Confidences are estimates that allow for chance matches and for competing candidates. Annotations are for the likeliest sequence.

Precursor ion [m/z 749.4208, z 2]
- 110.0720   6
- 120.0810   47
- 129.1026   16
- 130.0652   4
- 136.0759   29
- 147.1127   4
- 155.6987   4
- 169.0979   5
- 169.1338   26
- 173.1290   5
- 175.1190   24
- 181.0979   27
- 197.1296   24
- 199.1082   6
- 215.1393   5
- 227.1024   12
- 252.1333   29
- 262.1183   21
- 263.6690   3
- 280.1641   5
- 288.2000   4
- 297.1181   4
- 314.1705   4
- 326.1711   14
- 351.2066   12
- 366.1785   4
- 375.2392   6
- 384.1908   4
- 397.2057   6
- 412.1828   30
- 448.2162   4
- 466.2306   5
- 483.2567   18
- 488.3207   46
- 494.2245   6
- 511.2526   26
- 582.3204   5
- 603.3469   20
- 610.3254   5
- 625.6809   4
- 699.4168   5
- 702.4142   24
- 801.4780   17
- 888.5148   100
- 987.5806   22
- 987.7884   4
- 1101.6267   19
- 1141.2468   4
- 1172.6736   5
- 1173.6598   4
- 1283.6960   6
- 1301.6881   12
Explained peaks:
- 175.1190: y1 +R
- 375.2392: y3 +TV
- 488.3207: y4 +L
- 603.3469: y5 +D
- 702.4142: y6 +V
- 801.4780: y7 +V
- 888.5148: y8 +S
- 987.5806: y9 +V
- 1101.6267: y10 +N
- 1172.6736: y11 +A
- 1301.6881: y12 +T(fo)
- 197.1296: b2 +VP
- 326.1711: b3 +T(fo)
- 397.2057: b4 +A
- 511.2526: b5 +N
- 610.3254: b6 +V
- 1283.6960: y12-H2O
- 494.2245: b5-NH3
- 169.1338: a2
- 483.2567: a5
- 199.1082: int(PT(fo)-CO)
- 215.1393: int(LT)
- 227.1024: int(PT(fo))
- 314.1705: int(VVD)
- 412.1828: int(PT(fo)AN)
Peptide matches:
#1 VPT(fo)ANVSVVDLTVR	good, 85%
Elemental formula: C65H112N18O22
Precursor mass error: +4.8 ppm
Intensity explained: 65%
Bond coverage: 11 of 13
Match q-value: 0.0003
Neutral mass: 1496.827 Da

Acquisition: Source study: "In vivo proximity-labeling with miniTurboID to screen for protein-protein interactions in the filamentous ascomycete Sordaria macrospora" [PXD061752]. This sample is of Sordaria macrospora origin. Sample details: material: mycelium, biotin affinity-enriched proteins; medium: Biomalt maize medium. Protease for the digest: trypsin. MS used: Q Exactive HF. The software merged each recognised isotope cluster into one peak at charge 1.